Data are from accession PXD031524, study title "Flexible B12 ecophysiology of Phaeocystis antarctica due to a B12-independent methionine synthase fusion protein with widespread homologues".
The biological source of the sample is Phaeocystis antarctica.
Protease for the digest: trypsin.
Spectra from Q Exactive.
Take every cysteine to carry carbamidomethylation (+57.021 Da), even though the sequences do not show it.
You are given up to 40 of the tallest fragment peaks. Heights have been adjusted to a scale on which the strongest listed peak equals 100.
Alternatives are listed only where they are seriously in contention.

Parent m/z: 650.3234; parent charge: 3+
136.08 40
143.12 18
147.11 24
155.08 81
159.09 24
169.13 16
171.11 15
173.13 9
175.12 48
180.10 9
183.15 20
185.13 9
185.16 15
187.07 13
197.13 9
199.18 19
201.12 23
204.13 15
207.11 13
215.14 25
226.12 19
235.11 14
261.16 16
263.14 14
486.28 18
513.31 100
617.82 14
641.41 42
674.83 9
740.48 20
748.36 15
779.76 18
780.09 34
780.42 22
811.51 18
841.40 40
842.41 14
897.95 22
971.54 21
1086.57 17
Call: GPLGEFDFDCAVKPGALR - 0.99
PTMs: only the fixed ones | Elemental formula: C87H133N23O26S | Precursor mass error: -1.5 ppm | Organism: Phaeocystis antarctica
Peak labels: 143.12 = int(LG-CO), 155.08 = b2, 171.11 = int(LG), 175.12 = y1, 185.13 = int(AL), 187.07 = int(GE), 226.12 = int(PGA), 486.28 = y9++, 513.31 = y5, 641.41 = y6, 674.83 = y12++, 740.48 = y7, 748.36 = y13++, 811.51 = y8, 841.40 = y15++, 897.95 = y16++, 971.54 = y9, 1086.57 = y10